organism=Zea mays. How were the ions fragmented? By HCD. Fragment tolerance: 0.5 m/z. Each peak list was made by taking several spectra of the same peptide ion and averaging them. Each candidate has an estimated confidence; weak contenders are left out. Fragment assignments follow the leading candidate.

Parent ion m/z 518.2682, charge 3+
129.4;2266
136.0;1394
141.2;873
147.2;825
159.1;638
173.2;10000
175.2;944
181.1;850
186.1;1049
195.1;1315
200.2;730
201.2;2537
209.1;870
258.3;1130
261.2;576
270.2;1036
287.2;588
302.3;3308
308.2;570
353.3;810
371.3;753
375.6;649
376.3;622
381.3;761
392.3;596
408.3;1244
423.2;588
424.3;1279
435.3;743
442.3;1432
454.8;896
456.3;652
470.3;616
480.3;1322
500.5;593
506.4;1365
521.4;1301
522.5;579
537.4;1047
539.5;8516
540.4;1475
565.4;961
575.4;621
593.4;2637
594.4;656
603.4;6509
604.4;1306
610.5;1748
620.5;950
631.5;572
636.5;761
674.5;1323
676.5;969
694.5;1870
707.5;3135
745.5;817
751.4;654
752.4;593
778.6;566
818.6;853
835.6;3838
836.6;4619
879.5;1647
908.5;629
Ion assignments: 175.2 [y1 +R] | 435.3 [y3 +LM[Oxidation]] | 506.4 [y4 +A] | 603.4 [y5 +P] | 302.3 [y5++] | 674.5 [y6 +A] | 537.4 [y10++] | 195.1 [b2 +GH] | 308.2 [b3 +L] | 423.2 [b4 +D] | 480.3 [b5 +G] | 593.4 [b6 +L] | 694.5 [b7 +T] | 751.4 [b8 +G] | 879.5 [b9 +Q] | 575.4 [b6-H2O] | 676.5 [b7-H2O] | 565.4 [a6] | 594.4 [b6 13C] | 604.4 [y5 13C]
Shortlist:
- GHLDGLTGQAPALM[Oxidation]R	0.99
PTMs: oxidation on M14 | Formula: C65H109N21O21S | Bond coverage: 12 of 14 | Order not fixed by the main ion series: G1-H2, L13-M14